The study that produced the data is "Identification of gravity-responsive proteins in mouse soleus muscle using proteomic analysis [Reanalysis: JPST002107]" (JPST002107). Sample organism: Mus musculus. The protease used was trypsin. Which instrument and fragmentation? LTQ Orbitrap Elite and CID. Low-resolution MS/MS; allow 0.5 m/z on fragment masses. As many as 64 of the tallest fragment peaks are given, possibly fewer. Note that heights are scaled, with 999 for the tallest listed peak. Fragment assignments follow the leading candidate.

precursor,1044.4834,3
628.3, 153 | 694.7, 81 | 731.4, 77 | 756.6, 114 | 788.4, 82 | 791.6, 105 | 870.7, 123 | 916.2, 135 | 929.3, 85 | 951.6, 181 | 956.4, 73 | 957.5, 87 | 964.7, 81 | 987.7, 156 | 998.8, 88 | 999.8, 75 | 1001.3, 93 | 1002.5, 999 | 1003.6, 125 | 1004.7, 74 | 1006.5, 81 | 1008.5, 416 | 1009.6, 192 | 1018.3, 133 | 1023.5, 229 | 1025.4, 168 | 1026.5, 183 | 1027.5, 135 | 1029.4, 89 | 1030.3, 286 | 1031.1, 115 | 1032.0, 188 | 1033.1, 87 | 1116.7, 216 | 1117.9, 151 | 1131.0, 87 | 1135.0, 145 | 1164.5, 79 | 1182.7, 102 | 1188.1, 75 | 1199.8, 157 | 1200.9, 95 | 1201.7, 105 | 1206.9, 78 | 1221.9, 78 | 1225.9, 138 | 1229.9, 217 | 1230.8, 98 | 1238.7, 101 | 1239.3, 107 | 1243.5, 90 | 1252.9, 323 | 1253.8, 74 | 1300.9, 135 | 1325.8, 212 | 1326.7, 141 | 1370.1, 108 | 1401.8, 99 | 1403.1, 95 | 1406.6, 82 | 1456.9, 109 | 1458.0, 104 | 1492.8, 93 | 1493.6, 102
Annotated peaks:
y17²⁺: 951.6
y16²⁺: 916.2
y6: 756.6
b24²⁺: 1370.1
y12: 1401.8
y21²⁺: 1164.5
Best match: MK[Carboxymethyl]EEEVEALLAGQEDSNGC[Carbamidomethyl]INYEAFVK
ID confidence: 35%
Could also be: other - 65%